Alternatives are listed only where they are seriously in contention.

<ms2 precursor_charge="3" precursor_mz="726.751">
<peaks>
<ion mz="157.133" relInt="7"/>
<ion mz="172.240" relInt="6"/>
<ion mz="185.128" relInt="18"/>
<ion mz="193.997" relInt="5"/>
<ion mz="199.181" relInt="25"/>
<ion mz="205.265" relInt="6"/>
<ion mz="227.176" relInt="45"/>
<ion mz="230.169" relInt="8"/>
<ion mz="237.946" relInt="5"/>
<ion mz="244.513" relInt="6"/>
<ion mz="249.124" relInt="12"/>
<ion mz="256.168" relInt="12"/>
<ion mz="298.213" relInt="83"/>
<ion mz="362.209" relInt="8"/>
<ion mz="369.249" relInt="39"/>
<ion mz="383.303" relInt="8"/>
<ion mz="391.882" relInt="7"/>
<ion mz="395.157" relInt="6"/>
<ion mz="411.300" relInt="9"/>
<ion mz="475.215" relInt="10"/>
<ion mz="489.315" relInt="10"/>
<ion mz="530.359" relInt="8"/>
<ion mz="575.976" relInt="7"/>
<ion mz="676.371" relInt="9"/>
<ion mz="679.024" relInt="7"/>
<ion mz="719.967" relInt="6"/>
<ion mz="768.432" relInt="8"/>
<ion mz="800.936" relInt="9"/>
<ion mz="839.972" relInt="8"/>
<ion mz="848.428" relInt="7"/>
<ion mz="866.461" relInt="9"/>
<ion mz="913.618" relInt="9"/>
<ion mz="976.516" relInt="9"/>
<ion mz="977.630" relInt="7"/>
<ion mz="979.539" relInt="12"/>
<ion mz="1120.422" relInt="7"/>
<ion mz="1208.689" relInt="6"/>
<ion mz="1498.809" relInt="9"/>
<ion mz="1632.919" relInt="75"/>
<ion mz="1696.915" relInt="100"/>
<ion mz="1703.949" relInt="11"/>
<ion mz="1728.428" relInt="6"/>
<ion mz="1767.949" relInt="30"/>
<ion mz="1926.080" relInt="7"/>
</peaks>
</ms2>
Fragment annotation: 977.630 y4; 489.315 y4++; 676.371 y7++; 1498.809 y8; 1696.915 y10; 1767.949 y11; 227.176 b2; 298.213 b3; 411.300 b4; 913.618 y4-CH4SO; 1632.919 y10-CH4SO; 839.972 y10-H2O++; 1703.949 y11-CH4SO; 199.181 a2; 383.303 a4; 157.133 int(LA-CO); 185.128 int(LA); 249.124 int(TF); 256.168 int(ALA); 369.249 int(LALA); 230.169 cleaved tag
Peptide: ILALAPTFEMNPM[Oxidation]K[TMT6plex]K[TMT6plex]
Confidence: very likely, 95%
Competing matches: none in contention
Formula: C94[13C]8H170N20[15N]2O25S2 | Intensity explained: 76% | Bonds covered: 7 of 14 | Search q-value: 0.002 | Source protein: Contactin-1 (Cntn1, P12960) | Protein positions: 408-422 | Organism: Mus musculus | Observed mass: 2177.231 Da | Residues the ladder does not order: P6-T7, E9-N11, P12-K15

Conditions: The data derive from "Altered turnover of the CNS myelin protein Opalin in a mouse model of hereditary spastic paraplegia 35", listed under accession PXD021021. The sample analysed here came from Mus musculus. Conditions of this sample: material: brain myelin; mixed conditions: wild type and FA2H knockout at 6, 13 and 17 months. The enzyme used for digestion was trypsin. The mass spectrometer used for acquisition was LTQ Orbitrap Velos. Where isotope peaks gave a fragment's charge, it was converted to its singly charged m/z.